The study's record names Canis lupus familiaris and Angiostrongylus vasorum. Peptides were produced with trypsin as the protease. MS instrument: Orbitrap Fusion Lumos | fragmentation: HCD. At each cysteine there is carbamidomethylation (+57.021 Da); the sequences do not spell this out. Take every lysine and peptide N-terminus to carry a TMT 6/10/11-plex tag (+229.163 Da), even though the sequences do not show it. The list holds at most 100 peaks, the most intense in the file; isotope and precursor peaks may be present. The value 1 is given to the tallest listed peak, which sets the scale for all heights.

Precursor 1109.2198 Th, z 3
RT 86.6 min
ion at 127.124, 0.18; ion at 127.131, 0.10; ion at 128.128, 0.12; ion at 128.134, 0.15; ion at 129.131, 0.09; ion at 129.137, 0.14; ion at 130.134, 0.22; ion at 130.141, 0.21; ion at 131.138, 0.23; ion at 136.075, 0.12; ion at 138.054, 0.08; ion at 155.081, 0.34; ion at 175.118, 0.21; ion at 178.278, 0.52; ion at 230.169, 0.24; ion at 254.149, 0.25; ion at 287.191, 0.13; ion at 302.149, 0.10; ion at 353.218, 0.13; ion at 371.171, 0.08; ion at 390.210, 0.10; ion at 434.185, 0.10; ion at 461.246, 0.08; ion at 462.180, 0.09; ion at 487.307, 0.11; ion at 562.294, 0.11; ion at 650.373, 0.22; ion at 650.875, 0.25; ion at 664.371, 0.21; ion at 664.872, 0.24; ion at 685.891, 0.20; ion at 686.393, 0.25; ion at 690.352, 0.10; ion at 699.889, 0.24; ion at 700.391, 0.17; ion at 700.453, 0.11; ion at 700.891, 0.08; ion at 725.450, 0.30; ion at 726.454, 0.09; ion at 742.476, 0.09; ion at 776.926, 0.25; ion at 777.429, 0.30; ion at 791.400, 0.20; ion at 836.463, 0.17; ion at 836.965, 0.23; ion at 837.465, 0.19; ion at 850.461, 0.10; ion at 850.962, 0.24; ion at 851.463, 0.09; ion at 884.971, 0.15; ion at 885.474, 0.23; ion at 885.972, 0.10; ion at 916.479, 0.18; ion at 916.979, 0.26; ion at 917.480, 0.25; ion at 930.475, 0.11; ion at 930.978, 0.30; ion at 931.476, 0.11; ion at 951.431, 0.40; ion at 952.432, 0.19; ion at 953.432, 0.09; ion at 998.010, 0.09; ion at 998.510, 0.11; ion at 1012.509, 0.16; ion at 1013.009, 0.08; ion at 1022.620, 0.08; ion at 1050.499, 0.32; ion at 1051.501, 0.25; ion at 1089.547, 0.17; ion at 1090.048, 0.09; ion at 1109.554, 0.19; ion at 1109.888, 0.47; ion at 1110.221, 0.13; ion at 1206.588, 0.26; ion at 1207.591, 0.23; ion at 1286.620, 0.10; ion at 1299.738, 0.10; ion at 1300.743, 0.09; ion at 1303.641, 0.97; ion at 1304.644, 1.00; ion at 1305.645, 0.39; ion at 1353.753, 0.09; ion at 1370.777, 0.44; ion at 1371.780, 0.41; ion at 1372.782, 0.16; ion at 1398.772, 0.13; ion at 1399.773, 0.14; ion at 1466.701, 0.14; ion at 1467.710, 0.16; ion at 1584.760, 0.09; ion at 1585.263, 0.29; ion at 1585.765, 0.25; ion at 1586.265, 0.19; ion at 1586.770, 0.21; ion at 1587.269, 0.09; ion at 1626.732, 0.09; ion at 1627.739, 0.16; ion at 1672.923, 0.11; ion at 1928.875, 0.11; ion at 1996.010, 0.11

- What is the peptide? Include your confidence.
  GLSVRPLSQCAPGFCYPGVVCTQTASGAR, 99%

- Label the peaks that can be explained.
  * 127.12 = reporter
* 127.13 = reporter
* 128.13 = reporter
* 128.13 = reporter
* 129.13 = reporter
* 129.14 = reporter
* 130.13 = reporter
* 130.14 = reporter
* 131.14 = reporter
* 136.08 = imm. Y
* 175.12 = y1
* 230.17 = intact tag
* 254.15 = int(PGV)
* 287.19 = b1
* 302.15 = int(PGF)
* 353.22 = int(PGVV)
* 390.21 = y4
* 461.25 = y5
* 462.18 = int(PGFC)
* 487.31 = b3
* 562.29 = y6
* 664.37 = b10^2+
* 664.87 = b10^2+ iso1
* 690.35 = y7
* 699.89 = b11^2+
* 700.39 = b11^2+ iso1
* 700.89 = b11^2+ iso2
* 725.45 = b5-17
* 726.45 = b5-17 iso1
* 742.48 = b5
* 776.93 = b13^2+
* 777.43 = b13^2+ iso1
* 791.40 = y8
* 850.46 = b14^2+
* 930.48 = b15^2+
* 951.43 = y9
* 952.43 = y9 iso1
* 953.43 = y9 iso2
* 1022.62 = b8-17
* 1050.50 = y10
* 1051.50 = y10 iso1
* 1206.59 = y12
* 1207.59 = y12 iso1
* 1286.62 = y13-17
* 1303.64 = y13
* 1304.64 = y13 iso1
* 1305.65 = y13 iso2
* 1370.78 = a11
* 1371.78 = a11 iso1
* 1372.78 = a11 iso2
* 1398.77 = b11
* 1399.77 = b11 iso1
* 1466.70 = y14
* 1467.71 = y14 iso1
* 1626.73 = y15
* 1627.74 = y15 iso1

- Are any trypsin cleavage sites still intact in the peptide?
  No missed sites.

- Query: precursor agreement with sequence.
  The calculated m/z comes out at 1109.2196, for an error of +0.2 ppm.

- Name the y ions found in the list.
  y1, y4, y5, y6, y7, y8, y9, y10, y12, y13, y14 and y15.